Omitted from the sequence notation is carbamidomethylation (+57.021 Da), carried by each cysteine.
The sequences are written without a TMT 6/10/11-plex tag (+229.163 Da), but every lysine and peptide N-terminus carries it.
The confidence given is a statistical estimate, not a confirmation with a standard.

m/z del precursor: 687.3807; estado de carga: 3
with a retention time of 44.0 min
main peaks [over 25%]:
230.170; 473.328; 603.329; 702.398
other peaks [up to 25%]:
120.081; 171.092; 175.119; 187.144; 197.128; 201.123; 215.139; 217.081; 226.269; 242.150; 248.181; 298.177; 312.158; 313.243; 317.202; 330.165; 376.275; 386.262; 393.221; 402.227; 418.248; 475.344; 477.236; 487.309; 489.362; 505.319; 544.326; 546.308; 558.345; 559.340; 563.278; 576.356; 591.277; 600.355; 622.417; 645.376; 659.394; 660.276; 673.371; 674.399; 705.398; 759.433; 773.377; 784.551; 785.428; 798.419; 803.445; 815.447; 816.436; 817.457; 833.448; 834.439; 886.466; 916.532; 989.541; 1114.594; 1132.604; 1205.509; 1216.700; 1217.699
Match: no peptide assigned
Observed mass: 2059.120 Da

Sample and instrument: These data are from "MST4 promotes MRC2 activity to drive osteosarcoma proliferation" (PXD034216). Species: Homo sapiens. Sample details: strain: SaOS-2; material: osteosarcoma cells; tmt mix: MST4 overexpression and empty vector control, three replicates each. The sample was digested using trypsin. The spectra come from Orbitrap Fusion, and fragmentation was by HCD.